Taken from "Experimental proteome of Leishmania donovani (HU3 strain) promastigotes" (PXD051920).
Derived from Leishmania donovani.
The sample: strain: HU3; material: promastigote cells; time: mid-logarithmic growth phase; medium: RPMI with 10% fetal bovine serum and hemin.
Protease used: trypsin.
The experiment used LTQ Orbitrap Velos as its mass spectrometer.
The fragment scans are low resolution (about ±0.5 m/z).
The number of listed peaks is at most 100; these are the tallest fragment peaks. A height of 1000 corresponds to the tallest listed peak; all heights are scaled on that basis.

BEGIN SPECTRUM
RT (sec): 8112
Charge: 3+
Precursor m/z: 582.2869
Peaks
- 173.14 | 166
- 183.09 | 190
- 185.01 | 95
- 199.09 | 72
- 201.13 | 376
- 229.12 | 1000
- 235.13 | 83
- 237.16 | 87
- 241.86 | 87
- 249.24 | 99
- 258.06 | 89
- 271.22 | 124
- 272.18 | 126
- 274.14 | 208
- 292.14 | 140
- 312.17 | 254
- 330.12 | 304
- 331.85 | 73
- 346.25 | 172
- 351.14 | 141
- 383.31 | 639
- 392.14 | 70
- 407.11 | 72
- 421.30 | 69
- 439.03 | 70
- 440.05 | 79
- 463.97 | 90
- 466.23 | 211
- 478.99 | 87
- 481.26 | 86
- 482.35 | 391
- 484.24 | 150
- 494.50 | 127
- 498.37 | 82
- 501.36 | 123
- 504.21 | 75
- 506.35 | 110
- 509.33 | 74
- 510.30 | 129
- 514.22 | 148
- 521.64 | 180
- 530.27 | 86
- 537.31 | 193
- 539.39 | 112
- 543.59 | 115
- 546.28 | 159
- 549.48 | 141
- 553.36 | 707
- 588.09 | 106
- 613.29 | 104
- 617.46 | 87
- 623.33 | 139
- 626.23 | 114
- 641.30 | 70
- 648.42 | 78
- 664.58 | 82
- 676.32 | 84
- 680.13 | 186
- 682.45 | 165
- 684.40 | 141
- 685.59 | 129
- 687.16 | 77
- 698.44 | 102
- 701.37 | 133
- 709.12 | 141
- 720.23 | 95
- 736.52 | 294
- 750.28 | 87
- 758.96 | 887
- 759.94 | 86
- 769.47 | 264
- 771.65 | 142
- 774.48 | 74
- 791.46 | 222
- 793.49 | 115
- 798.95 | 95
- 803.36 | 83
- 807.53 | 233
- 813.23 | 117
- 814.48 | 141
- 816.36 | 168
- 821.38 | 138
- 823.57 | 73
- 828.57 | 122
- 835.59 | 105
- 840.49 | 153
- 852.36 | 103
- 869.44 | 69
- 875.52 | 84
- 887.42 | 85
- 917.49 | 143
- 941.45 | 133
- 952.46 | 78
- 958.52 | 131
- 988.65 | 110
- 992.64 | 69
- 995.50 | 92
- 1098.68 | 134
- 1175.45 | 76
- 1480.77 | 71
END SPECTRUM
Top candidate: LDTGNFAWASEAVAHR [firm]
Modifications: none
Precursor mass error: +3.4 ppm
Backbone bonds with an ion: 12 of 15
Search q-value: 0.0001
Species: Leishmania donovani
Measured neutral mass: 1743.839 Da
Order not shown by the fragments: A7-W8, A14-R16
Explained peaks:
mz,ion
229.12,b2
758.96,y14²⁺
553.36,y5
383.31,y3
482.35,y4
201.13,a2
330.12,b3
769.47,y7
312.17,y2 or b3-H2O
680.13,y12²⁺
816.36,y15²⁺
682.45,y6
840.49,y8
484.24,b5-NH3
549.48,y10²⁺
701.37,b7-H2O
958.52,b9-H2O
501.36,b5
241.86,y4²⁺
887.42,b8-H2O
648.42,b6